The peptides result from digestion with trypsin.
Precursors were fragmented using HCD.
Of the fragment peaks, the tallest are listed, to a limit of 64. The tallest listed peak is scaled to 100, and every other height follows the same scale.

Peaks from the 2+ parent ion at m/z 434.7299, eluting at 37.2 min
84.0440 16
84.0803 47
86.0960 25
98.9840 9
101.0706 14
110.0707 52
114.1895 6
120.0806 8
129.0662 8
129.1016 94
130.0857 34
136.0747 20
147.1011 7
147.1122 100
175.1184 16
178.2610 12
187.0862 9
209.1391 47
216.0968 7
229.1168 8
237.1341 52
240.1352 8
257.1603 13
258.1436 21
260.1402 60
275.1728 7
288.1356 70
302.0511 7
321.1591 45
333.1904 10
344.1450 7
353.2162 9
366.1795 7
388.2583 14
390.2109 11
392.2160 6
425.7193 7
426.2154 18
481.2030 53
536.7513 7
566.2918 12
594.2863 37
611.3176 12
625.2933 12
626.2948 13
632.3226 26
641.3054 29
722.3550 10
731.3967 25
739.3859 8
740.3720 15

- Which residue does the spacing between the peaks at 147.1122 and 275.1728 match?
  Gap: 128.0606 | Match: glutamine (Q) | Residue mass: 128.0586

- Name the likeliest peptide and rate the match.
  HVEDLQK
Certainty: near certain, 99%
Next best: nothing close

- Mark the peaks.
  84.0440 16 immonium E-H2O
84.0803 47 immonium K-NH3
86.0960 25 immonium L/I
98.9840 9 none
101.0706 14 immonium Q
110.0707 52 immonium H
114.1895 6 none
120.0806 8 none
129.0662 8 none
129.1016 94 y1-H2O
130.0857 34 y1-NH3
136.0747 20 none
147.1011 7 none
147.1122 100 y1
175.1184 16 none
178.2610 12 none
187.0862 9 none
209.1391 47 a2
216.0968 7 none
229.1168 8 int VE
237.1341 52 b2
240.1352 8 none
257.1603 13 y2-H2O
258.1436 21 y2-NH3
260.1402 60 none
275.1728 7 y2
288.1356 70 none
302.0511 7 none
321.1591 45 none
333.1904 10 none
344.1450 7 int VED
353.2162 9 none
366.1795 7 b3
388.2583 14 y3
390.2109 11 none
392.2160 6 none
425.7193 7 precursor-H2O^2
426.2154 18 precursor-NH3^2
481.2030 53 b4
536.7513 7 none
566.2918 12 a5
594.2863 37 b5
611.3176 12 none
625.2933 12 none
626.2948 13 none
632.3226 26 y5
641.3054 29 none
722.3550 10 b6
731.3967 25 y6
739.3859 8 none
740.3720 15 none

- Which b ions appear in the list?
  b2, b3, b4, b5 and b6.

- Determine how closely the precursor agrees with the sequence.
  A theoretical m/z of 434.7298 puts the error at +0.2 ppm.

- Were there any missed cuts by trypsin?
  No missed cleavages.